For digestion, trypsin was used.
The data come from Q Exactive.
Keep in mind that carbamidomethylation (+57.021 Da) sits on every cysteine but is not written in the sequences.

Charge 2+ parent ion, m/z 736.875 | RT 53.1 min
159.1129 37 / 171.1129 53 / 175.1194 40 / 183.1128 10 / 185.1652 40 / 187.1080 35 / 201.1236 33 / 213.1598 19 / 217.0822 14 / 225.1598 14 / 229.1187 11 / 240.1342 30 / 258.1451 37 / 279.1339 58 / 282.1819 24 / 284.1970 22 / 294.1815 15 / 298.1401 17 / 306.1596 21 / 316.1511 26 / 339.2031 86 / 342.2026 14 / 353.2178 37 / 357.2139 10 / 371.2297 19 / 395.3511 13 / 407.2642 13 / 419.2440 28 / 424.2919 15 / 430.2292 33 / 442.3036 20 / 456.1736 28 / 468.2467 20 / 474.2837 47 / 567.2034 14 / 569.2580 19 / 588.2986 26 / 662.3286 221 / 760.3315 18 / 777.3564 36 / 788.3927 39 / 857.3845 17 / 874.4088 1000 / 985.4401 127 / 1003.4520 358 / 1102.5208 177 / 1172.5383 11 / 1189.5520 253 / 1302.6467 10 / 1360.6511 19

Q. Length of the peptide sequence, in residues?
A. A total of 13 residues.

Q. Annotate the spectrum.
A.
| m/z | ion |
|---|---|
| 175.1194 | y1 |
| 306.1596 | y2 |
| 419.2440 | y3 |
| 662.3286 | y5 |
| 777.3564 | y6 |
| 874.4088 | y7 |
| 1003.4520 | y8 |
| 1102.5208 | y9 |
| 1189.5520 | y10 |
| 1302.6467 | y11 |
| 171.1129 | b2 |
| 284.1970 | b3 |
| 371.2297 | b4 |
| 760.3315 | y6-NH3 |
| 857.3845 | y7-NH3 |
| 985.4401 | y8-H2O |
| 353.2178 | b4-H2O |
| 159.1129 | int(SV-CO) |
| 183.1128 | int(LS-H2O) |
| 187.1080 | int(SV) |
| 201.1236 | int(LS) |
| 229.1187 | int(VE) |
| 240.1342 | int(GLS-H2O) |
| 258.1451 | int(GLS) |
| 298.1401 | int(SVE-H2O) |
| 316.1511 | int(SVE) |
| 357.2139 | int(GLSV) |
| 456.1736 | int(EPDN) |
| 569.2580 | int(PDNEI) |

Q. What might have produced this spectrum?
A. LGLSVEPDNEIMR, 99%

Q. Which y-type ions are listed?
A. y1, y2, y3, y5, y6, y7, y8, y9, y10 and y11.

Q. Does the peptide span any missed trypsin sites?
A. There are none.

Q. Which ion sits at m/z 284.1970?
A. m/z 284.1970 is b3: the first 3 residues (LGL), charge 1+.